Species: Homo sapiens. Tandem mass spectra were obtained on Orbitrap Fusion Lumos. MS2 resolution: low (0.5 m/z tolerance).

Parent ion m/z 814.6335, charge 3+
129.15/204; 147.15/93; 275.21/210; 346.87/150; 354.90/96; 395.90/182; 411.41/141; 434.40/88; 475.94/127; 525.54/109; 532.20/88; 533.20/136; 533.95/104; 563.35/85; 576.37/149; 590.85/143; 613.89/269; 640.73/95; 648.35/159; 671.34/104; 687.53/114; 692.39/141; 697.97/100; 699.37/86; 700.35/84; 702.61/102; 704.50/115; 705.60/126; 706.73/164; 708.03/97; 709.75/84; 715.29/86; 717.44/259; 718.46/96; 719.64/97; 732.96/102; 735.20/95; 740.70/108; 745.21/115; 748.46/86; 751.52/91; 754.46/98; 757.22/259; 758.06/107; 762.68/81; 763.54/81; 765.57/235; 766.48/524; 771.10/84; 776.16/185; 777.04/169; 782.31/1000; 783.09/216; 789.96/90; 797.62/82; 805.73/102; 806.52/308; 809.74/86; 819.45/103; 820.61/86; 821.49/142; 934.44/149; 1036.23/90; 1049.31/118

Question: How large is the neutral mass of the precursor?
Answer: 2440.879 Da, where the mass equals 3 times (m/z − 1.00728).

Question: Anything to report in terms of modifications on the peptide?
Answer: Yes, record phosphorylation on S2.

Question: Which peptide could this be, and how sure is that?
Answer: RS[Phospho]AHEEEEDDDDDDQGEDKK (prob. 99%)

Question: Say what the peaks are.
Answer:
  782.31 parent-H3PO4³⁺
  275.21 y2
  129.15 a1 or y1-H2O
  395.90 b6²⁺
  648.35 b11-H3PO4²⁺
  346.87 b6-H3PO4²⁺
  576.37 y5
  934.44 y8
  590.85 b10-H3PO4²⁺
  411.41 b7-H3PO4²⁺
  692.39 b6-H3PO4
  533.20 b9-H3PO4²⁺
  475.94 b8-H3PO4²⁺
  1049.31 y9
  704.50 y6
  819.45 y7
  697.97 y12²⁺
  147.15 y1
  532.20 b4
  563.35 b5-H3PO4
  763.54 b13-H3PO4²⁺

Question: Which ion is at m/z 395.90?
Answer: The peak at m/z 395.90 is assigned to b6²⁺, which represents the first 6 residues (RSAHEE), charge 2+.